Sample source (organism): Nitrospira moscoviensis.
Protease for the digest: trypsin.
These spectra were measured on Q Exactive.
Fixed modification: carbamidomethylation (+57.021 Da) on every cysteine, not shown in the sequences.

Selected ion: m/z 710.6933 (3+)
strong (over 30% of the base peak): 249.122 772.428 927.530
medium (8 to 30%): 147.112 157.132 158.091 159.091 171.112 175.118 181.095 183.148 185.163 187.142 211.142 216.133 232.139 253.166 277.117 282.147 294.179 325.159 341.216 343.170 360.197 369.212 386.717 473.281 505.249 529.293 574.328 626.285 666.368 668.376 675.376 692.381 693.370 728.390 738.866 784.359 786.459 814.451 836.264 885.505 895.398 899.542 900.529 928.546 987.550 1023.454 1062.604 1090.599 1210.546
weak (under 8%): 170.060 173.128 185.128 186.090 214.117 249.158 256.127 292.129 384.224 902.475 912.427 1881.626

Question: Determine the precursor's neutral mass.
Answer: 2129.058 Da, the result of (m/z minus 1.00728) times 3.

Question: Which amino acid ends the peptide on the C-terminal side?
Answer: The residue is lysine (K).

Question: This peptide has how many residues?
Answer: Peptide length = 18 residues.

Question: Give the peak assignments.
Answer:
- y(1), 147.112
- y(2), 294.179
- y(5), 626.285
- y(7), 784.359
- y(8), 912.427
- b(4), 505.249
- b(7), 814.451
- b(8), 927.530
- b(9), 1090.599
- y(8)-NH3, 895.398
- y(9)-NH3, 1023.454
- a(7), 786.459
- a(8), 899.542
- a(9), 1062.604

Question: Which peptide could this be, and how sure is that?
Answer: YANRVPLLYQQSACATFK
Certainty: 0.99

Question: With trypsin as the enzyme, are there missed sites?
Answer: n = 1; after R4.

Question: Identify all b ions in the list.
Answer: b4, b7, b8 and b9.

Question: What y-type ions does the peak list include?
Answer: y1, y2, y5, y7 and y8.